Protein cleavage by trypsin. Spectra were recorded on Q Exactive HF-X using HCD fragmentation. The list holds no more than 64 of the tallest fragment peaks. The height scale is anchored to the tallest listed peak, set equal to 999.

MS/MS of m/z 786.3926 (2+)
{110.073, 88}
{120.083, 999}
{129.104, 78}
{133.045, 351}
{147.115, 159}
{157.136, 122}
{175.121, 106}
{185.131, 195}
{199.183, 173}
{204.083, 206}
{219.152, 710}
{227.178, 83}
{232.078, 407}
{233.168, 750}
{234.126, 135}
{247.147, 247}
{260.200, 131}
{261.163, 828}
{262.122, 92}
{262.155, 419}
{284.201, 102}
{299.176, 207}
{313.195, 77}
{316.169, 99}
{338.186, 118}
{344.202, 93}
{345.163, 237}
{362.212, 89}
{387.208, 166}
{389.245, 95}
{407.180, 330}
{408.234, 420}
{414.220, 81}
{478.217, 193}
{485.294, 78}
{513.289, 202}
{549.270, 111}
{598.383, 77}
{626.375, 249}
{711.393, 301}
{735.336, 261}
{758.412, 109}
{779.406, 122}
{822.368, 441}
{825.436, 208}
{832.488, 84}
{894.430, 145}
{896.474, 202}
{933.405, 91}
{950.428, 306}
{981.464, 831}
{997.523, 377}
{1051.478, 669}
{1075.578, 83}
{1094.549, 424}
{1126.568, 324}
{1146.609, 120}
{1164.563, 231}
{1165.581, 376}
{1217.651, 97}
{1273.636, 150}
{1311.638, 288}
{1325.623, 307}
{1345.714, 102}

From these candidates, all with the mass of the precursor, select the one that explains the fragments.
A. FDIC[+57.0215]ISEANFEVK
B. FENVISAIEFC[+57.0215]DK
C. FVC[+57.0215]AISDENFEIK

Best fit: C
The matched b and y ions number 1 for A, 1 for B and 12 for C.

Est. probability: 0.90
Assignments: immonium F (120.08); y1-H2O (129.10); immonium C(cam) (133.05); y1 (147.12); a2 (219.15); b2 (247.15); y2 (260.20); internal-C[+57.0215]AI (345.16); y3 (389.25); b3 (407.18); b4 (478.22); y6 (779.41); y7 (894.43); y8 (981.46); y9 (1094.55); y10 (1165.58); y11 (1325.62)
Probably mixed in: IANFETANPLYYR, charge 2, m/z 786.41; its peaks: y1 (175.12); b2 (185.13); b3 (299.18); y2 (338.19); y5 (711.39); y6 (825.44); y7 (896.47); y8 (997.52); y9 (1126.57); y10 (1273.64)